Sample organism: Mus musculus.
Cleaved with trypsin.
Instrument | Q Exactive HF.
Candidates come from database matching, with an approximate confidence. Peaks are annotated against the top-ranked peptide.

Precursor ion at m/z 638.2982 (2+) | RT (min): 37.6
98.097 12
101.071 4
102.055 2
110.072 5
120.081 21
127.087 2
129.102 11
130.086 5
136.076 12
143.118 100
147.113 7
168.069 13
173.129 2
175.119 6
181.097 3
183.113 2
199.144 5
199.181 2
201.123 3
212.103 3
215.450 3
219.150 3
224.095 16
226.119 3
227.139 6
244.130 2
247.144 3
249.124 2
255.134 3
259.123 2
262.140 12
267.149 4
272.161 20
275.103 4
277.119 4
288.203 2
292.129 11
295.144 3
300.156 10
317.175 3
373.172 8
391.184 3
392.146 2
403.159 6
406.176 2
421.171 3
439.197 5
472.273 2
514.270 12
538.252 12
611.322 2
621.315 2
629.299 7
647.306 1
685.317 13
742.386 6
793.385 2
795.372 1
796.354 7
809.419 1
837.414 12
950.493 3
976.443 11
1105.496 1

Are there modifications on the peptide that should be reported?
Yes, the following: carbamidomethylation on the N-terminus.

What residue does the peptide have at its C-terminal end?
K, that is, lysine.

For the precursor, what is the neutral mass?
By the relation M = (m/z − 1.00728) × 2, M is 1274.582 Da.

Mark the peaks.
143.118 -> a1 | 120.081 -> imm F | 272.161 -> a2 | 685.317 -> y5 | 136.076 -> imm Y | 538.252 -> y4 | 262.140 -> y2 | 129.102 -> y1-H2O | 292.129 -> int YQ | 976.443 -> y7 | 300.156 -> b2 | 373.172 -> y3-H2O | 629.299 -> prec-H2O(2+) | 147.113 -> y1 | 796.354 -> y6-NH3 | 403.159 -> int EYQ-H2O | 439.197 -> int YQF | 130.086 -> y1-NH3 | 267.149 -> int FF-CO | 101.071 -> imm Q | 277.119 -> int FE | 421.171 -> int EYQ | 295.144 -> int FF | 391.184 -> y3 | 244.130 -> y2-H2O | 392.146 -> int FED | 102.055 -> imm E | 249.124 -> int FE-CO | 795.372 -> y6-H2O | 1105.496 -> y8

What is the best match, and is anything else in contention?
[Carbamidomethyl]-IEYQFFEDK (90%)

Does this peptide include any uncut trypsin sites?
The peptide contains none.

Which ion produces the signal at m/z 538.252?
The m/z 538.252 peak is y4, meaning the last 4 residues (FEDK), charge 1+.

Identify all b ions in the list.
b2.

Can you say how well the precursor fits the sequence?
Theoretical m/z = 638.2982, thus error = -0.1 ppm.